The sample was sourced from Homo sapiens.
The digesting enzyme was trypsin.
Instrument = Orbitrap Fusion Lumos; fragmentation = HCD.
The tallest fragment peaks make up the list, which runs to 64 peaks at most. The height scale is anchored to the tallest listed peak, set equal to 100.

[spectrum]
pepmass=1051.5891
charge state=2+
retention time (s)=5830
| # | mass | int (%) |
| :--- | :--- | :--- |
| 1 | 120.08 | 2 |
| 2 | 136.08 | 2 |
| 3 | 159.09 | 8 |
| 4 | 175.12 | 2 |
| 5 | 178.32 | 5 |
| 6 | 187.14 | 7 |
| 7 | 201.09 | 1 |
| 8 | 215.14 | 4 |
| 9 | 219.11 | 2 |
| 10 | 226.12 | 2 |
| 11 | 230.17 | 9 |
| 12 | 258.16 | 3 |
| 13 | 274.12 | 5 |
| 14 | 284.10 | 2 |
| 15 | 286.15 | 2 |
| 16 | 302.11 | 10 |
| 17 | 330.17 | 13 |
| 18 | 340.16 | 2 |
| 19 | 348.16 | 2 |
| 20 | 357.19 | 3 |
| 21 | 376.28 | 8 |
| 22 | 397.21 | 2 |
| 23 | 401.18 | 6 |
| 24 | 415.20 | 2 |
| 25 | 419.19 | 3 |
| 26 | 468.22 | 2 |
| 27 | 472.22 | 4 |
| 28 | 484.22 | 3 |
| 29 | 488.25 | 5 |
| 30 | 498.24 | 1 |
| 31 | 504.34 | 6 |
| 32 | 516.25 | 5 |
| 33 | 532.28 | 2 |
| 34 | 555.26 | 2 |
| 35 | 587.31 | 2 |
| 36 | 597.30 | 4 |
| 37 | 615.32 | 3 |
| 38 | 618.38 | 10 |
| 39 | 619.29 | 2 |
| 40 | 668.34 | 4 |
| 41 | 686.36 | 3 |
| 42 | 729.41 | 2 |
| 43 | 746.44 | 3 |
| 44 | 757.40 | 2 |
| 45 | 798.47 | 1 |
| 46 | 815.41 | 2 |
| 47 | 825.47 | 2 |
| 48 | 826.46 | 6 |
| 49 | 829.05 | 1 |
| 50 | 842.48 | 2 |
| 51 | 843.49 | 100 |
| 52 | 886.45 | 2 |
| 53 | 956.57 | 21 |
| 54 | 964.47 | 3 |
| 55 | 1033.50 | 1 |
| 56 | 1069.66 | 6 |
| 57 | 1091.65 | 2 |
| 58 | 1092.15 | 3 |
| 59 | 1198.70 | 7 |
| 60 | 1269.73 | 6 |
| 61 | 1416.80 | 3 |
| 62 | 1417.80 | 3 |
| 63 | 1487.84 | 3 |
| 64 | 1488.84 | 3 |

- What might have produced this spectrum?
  {"TIDWVAFAEIIPQNQK(+229.16)": "fairly confident, 90%"}

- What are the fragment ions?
  120.08 [imm F], 159.09 [imm W], 187.14 [a2], 201.09 [int(AE)], 215.14 [b2], 219.11 [int(AF)], 226.12 [int(PQ)], 230.17 [intact tag], 258.16 [int(WV-CO)], 274.12 [int(DW-CO)], 286.15 [int(WV)], 302.11 [int(DW)], 330.17 [b3], 340.16 [int(PQN)], 348.16 [int(FAE)], 357.19 [int(WVA)], 376.28 [y1], 401.18 [int(DWV)], 415.20 [int(IDW)], 419.19 [int(AFAE)], 472.22 [int(DWVA)], 488.25 [a4], 498.24 [b4-H2O], 504.34 [y2], 516.25 [b4], 597.30 [b5-H2O], 615.32 [b5], 618.38 [y3], 668.34 [b6-H2O], 686.36 [b6], 729.41 [y4-NH3], 746.44 [y4], 815.41 [b7-H2O], 826.46 [y5-NH3], 843.49 [y5], 886.45 [b8-H2O], 956.57 [y6], 1033.50 [b9], 1069.66 [y7], 1198.70 [y8], 1269.73 [y9], 1416.80 [y10], 1417.80 [y10+i], 1487.84 [y11], 1488.84 [y11+i]